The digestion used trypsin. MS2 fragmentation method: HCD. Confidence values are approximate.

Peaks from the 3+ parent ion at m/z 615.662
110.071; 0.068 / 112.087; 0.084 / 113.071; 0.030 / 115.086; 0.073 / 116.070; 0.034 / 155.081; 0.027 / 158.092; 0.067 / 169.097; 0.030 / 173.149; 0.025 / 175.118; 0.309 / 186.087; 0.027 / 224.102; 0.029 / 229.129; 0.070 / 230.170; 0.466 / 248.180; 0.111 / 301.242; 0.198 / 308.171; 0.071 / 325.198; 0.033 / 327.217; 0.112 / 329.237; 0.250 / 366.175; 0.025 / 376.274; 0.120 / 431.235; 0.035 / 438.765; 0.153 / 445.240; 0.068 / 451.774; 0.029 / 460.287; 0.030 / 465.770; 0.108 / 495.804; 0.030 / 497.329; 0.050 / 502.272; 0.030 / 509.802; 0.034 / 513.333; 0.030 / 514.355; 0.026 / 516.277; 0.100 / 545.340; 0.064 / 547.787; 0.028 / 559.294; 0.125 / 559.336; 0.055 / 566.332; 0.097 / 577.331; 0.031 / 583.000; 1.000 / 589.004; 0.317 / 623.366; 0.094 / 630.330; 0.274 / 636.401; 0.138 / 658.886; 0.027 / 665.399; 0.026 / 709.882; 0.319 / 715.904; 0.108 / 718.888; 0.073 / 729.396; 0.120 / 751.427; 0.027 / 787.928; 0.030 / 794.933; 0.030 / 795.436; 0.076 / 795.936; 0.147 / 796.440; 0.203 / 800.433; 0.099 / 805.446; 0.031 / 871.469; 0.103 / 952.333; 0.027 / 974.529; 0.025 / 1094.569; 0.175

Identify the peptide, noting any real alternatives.
(+229.16)-VPARPGS(+79.97)AAVAGAGGAAR
Confidence: secure
Other candidates: none found

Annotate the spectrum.
| m/z | ion |
|---|---|
| 112.09 | imm(R-NH3) |
| 155.08 | int(PG) |
| 158.09 | y1-NH3 |
| 169.10 | int(PA) |
| 175.12 | y1 |
| 186.09 | int(GAG) |
| 229.13 | y2-NH3 |
| 230.17 | intact tag |
| 301.24 | a1 |
| 325.20 | int(PAR) |
| 327.22 | b4^2+ |
| 329.24 | b1 |
| 431.24 | y5 |
| 438.77 | b7-H3PO4^2+ |
| 497.33 | b3 |
| 502.27 | y6 |
| 509.80 | b9-H3PO4^2+ |
| 547.79 | y14-H3PO4^2+ |
| 559.29 | y7 |
| 559.34 | b10-H3PO4^2+ |
| 583.00 | parent-H3PO4^3+ |
| 623.37 | b12-H3PO4^2+ |
| 630.33 | y8 |
| 636.40 | b4-NH3 |
| 658.89 | b13-H3PO4^2+ |
| 709.88 | y17-H3PO4^2+ |
| 715.90 | b15-H3PO4^2+ |
| 729.40 | y9 |
| 751.43 | b16-H3PO4^2+ |
| 800.43 | y10 |
| 871.47 | y11 |
| 1094.57 | y14-H3PO4 |

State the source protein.
Uncharacterized protein (CHLRE_07g356050v5, A0A2K3DLM3), residues 437 to 454.

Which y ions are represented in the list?
y1, y5, y6, y7, y8, y9, y10 and y11.

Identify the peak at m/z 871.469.
Ion: y11. m/z: 871.469. Corresponds to the last 11 residues (AAVAGAGGAAR), charge 1+.